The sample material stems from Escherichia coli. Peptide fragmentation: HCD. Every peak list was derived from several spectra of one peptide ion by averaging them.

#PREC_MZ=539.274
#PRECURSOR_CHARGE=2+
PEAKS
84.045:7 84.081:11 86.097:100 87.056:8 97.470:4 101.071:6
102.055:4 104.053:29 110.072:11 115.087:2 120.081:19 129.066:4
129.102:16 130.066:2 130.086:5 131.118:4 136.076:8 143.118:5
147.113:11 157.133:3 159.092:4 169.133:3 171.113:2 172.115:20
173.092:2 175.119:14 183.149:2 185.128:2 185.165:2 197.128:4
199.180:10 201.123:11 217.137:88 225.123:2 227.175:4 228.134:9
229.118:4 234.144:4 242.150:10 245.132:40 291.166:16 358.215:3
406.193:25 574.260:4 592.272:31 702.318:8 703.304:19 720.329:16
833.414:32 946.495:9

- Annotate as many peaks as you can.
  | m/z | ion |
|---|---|
| 147.113 | y1 |
| 234.144 | y2 |
| 291.166 | y3 |
| 406.193 | y4 |
| 592.272 | y5 |
| 720.329 | y6 |
| 833.414 | y7 |
| 946.495 | y8 |
| 245.132 | b2 |
| 358.215 | b3 |
| 129.102 | y1-H2O |
| 130.086 | y1-NH3 |
| 574.260 | y5-H2O |
| 702.318 | y6-H2O |
| 703.304 | y6-NH3 |
| 217.137 | a2 |
| 199.180 | int LI-CO |
| 227.175 | int LI |
| 242.150 | int IQ |
| 84.045 | imm. Q-NH3 |
| 84.081 | imm. K-NH3 |
| 86.097 | imm. L/I |
| 101.071 | imm. Q |
| 104.053 | imm. M |
| 159.092 | imm. W |

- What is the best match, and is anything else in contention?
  {"MLIQWN[Deamidated]GSK": 0.99}